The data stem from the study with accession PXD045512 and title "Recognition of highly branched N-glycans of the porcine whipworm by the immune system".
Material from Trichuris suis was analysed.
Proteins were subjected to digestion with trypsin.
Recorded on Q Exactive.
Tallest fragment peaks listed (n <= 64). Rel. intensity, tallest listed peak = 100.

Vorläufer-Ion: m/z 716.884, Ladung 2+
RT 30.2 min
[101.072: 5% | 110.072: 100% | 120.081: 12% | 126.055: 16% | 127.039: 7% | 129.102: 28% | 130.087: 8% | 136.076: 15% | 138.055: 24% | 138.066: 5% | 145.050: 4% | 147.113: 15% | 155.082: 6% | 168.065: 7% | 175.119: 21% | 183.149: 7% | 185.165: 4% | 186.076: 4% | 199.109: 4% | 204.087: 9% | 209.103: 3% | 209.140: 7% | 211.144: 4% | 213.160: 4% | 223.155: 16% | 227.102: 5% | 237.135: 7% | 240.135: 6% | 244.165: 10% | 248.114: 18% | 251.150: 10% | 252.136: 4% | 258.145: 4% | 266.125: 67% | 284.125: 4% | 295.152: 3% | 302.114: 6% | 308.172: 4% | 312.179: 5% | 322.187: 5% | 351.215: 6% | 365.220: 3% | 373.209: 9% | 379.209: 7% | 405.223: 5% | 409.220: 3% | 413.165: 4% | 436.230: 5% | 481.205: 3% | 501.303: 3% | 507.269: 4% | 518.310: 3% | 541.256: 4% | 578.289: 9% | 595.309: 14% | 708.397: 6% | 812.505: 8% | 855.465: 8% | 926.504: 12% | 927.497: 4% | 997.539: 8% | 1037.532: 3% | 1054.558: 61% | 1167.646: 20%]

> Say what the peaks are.
a2 = 101.072, immonium H = 110.072, immonium F = 120.081, y1 = 175.119, internal-LP-CO = 183.149, internal-AH = 209.103, internal-LP = 211.144, internal-HI-CO = 223.155, b3-H2O = 248.114, internal-HI = 251.150, b3 = 266.125, y2-NH3 = 295.152, internal-HIG = 308.172, y2 = 312.179, internal-AHI = 322.187, a4 = 351.215, b4 = 379.209, b5 = 436.230, b6 = 507.269, y4-NH3 = 578.289, y4 = 595.309, y5 = 708.397, y6 = 855.465, y7 = 926.504, y8 = 997.539, y9-NH3 = 1037.532, y9 = 1054.558, y10 = 1167.646

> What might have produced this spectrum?
#1 GAHIGAAFLPWHR (confidence 99%)